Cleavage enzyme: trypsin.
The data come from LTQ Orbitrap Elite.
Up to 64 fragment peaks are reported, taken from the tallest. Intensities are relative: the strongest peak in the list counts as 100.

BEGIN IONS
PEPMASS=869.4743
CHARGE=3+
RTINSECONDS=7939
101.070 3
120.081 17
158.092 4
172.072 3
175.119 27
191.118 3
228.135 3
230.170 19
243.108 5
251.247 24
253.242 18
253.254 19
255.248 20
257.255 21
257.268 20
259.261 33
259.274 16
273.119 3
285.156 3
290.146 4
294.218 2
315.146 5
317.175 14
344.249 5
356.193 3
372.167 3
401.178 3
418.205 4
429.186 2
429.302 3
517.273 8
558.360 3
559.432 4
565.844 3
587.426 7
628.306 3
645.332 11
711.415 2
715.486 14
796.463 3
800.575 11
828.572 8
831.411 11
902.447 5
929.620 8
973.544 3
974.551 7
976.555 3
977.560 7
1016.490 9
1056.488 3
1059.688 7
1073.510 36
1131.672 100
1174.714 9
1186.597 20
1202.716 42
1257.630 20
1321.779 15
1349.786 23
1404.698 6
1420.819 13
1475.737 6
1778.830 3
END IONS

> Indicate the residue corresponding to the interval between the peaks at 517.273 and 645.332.
Observed difference: 128.059. Matching residue: glutamine (Q). Residue mass: 128.059.

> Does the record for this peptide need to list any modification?
Yes, as follows: a TMT 6/10/11-plex tag on the N-terminus and a TMT 6/10/11-plex tag on K1.

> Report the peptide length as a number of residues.
Length: 19 residues.

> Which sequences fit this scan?
[TMT6plex]-K[TMT6plex]QITSDAFALGNAWQVQDR 99%

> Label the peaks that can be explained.
101.070 → Q immonium
120.081 → F immonium
158.092 → y1-NH3
172.072 → internal GN
175.119 → y1
228.135 → internal QV
230.170 → intact tag
243.108 → internal GNA
273.119 → y2-NH3
285.156 → internal LGN
290.146 → y2
294.218 → b1^2+
315.146 → internal WQ
356.193 → internal QVQ
372.167 → internal NAW
401.178 → y3-NH3
418.205 → y3
429.186 → internal GNAW
517.273 → y4
559.432 → a1
587.426 → b1
628.306 → y5-NH3
645.332 → y5
715.486 → b2
800.575 → a3
828.572 → b3
831.411 → y6
902.447 → y7
929.620 → b4
1016.490 → y8
1056.488 → y9-NH3
1073.510 → y9
1131.672 → b6
1174.714 → a7
1186.597 → y10
1202.716 → b7
1257.630 → y11
1321.779 → a8
1349.786 → b8
1404.698 → y12
1420.819 → b9
1475.737 → y13
1778.830 → y16

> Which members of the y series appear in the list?
y1, y2, y3, y4, y5, y6, y7, y8, y9, y10, y11, y12, y13 and y16.

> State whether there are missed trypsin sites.
n = 1; after K1.